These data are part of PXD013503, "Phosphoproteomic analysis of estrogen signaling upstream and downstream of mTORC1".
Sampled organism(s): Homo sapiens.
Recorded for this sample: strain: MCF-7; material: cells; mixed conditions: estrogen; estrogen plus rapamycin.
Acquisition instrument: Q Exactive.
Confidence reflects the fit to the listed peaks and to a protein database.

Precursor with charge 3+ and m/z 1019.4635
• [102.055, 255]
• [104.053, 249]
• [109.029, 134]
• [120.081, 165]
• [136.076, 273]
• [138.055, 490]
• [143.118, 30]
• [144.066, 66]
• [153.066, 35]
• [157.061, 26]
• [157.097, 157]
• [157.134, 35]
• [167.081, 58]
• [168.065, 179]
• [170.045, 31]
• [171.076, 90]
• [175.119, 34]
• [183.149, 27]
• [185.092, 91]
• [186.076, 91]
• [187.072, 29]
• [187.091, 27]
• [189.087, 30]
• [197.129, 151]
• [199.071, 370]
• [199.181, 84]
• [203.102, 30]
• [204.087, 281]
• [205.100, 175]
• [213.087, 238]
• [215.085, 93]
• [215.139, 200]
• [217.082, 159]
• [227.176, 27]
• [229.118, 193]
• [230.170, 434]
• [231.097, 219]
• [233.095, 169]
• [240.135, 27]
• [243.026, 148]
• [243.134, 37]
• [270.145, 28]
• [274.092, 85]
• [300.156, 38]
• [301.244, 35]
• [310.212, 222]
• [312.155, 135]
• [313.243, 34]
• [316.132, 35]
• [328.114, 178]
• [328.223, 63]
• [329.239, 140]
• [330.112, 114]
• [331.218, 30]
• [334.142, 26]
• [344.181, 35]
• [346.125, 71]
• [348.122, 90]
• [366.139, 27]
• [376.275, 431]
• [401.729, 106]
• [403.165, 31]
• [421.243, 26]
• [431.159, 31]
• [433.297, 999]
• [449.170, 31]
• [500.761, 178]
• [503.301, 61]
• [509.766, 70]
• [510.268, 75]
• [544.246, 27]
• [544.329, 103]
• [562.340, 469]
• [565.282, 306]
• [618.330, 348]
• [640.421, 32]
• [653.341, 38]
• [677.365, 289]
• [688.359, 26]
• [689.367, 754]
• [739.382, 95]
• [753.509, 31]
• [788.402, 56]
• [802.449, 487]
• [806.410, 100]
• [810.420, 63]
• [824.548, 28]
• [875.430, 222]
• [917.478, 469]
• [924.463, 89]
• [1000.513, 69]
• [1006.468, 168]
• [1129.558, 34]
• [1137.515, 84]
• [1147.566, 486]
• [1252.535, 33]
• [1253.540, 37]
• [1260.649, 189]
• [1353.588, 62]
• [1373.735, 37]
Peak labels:
- y1 +K[TMT6plex], 376.275
- y2 +G, 433.297
- y3 +E, 562.340
- y4 +D, 677.365
- y5 +E, 806.410
- b1 +[TMT6plex]-V, 329.239
- b3 +SS, 503.301
- b4 +D, 618.330
- b5 +A, 689.367
- b6 +L, 802.449
- b7 +D, 917.478
- b9 +TE, 1147.566
- b10 +L, 1260.649
- b11 +L, 1373.735
- y3-18, 544.329
- y5-18, 788.402
- y6-98, 875.430
- y7-98, 1006.468
- y8-98, 1137.515
- y9-98, 1252.535
- y10-98, 1353.588
- b8-18, 1000.513
- b9-18, 1129.558
- a1, 301.244
- internal DA, 187.072
- internal DT-28, 189.087
- internal LT-18, 197.129
- internal DT-18, 199.071
- internal LL-28, 199.181
- internal TE-28, 203.102
- internal TM-28, 205.100
- internal TE-18, 213.087
- internal TM-18, 215.085
- internal LT, 215.139
- internal DT, 217.082
- internal LL, 227.176
- internal LD, 229.118
- internal TE, 231.097
- internal TM, 233.095
- internal EL, 243.134
- internal DAL, 300.156
- internal LLT-18, 310.212
- internal TMT-18, 316.132
- internal DTE-18, 328.114
- internal LLT, 328.223
- internal MTD-18, 330.112
- internal TMT, 334.142
- internal TEL, 344.181
- internal DTE, 346.125
- internal MTD, 348.122
- internal TMTD, 449.170
- imm E, 102.055
- imm M, 104.053
- intact tag, 230.170
- y9-98 iso1, 1253.540
Call: [TMT6plex]-VSSDALDTELLTMTDMMS[Phospho]EDEGK[TMT6plex] - 0.99
Modifications: a TMT 6/10/11-plex tag on the N-terminus, phosphorylation on S18 and a TMT 6/10/11-plex tag on K23 | Formula: C117[13C]8H209N26[15N]2O51PS3 | Calculated monoisotopic mass: 3055.3730 Da | Intensity explained: 71% | Cleavages seen: 14 of 22 | Species: Homo sapiens | Neutral mass: 3055.369 Da | Stretches of unproven order: T8-E9, T12-S18